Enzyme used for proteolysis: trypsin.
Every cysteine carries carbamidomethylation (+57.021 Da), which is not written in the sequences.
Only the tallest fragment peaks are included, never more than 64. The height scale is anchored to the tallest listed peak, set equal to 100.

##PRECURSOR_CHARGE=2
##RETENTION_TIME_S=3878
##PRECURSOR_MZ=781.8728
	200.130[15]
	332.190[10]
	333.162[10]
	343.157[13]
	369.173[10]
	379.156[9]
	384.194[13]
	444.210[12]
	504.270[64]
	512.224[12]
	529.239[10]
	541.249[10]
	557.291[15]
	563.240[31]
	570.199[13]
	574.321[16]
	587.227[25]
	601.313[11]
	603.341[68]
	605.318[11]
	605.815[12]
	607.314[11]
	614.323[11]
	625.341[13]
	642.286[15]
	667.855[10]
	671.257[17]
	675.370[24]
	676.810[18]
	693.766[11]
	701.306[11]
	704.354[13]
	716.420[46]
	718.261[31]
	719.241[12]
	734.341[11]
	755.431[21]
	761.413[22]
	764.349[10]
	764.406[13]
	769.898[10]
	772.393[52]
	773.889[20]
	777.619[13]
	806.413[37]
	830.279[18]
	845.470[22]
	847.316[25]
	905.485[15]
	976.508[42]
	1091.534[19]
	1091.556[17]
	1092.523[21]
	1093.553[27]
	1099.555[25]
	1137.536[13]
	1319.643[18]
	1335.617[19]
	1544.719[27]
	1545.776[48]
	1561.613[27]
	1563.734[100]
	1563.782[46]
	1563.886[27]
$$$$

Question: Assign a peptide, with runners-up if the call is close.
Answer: NIDEDMELVTDLR
Estimated confidence: 99%

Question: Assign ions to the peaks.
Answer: 603.341 y(5), 504.270 y(4), 716.420 y(6), 976.508 y(8), 718.261 b(6), 847.316 b(7), 587.227 b(5), 845.470 y(7), 1335.617 y(11), 1091.534 y(9), 830.279 b(7)-NH3, 343.157 b(3), 570.199 b(5)-NH3

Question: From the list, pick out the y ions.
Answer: y4, y5, y6, y7, y8, y9 and y11.

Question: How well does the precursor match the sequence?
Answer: With a calculated m/z of 781.8720, the error comes to +1.1 ppm.

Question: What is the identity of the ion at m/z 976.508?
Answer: What appears at m/z 976.508 is y(8), namely the last 8 residues (MELVTDLR), charge 1+.